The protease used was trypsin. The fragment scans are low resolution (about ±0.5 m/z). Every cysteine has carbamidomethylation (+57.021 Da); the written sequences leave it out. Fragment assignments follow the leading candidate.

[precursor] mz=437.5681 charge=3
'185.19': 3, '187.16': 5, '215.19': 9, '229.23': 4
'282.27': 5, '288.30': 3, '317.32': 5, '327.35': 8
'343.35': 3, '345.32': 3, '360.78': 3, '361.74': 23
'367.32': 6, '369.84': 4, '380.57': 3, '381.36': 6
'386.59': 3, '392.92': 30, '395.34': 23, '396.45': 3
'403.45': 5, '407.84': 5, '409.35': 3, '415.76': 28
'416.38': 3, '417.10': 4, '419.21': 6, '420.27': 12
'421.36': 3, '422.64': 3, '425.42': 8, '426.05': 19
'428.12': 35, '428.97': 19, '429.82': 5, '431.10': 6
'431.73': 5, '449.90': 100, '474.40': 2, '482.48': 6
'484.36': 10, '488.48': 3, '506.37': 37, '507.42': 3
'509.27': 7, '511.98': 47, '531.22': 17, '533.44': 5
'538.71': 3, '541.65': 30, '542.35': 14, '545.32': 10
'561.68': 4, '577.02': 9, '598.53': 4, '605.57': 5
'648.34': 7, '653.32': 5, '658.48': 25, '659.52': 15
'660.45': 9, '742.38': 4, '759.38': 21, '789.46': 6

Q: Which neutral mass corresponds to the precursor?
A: Multiplying (m/z − 1.00728) by 3 gives a neutral mass of 1309.682 Da.

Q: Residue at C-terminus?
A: It is arginine (R).

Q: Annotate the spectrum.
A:
288.30 → y2
653.32 → y5
327.35 → y5(2+)
392.92 → y6(2+)
449.90 → y7(2+)
506.37 → y8(2+)
541.65 → y9(2+)
361.74 → y9(3+)
229.23 → b2
658.48 → b6
511.98 → b9(2+)

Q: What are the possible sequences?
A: {"EVALNMIHDIR": "99%"}

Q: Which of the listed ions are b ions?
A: b2, b6 and b9.

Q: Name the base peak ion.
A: m/z 449.90 is y7(2+): the last 7 residues (NMIHDIR), charge 2+.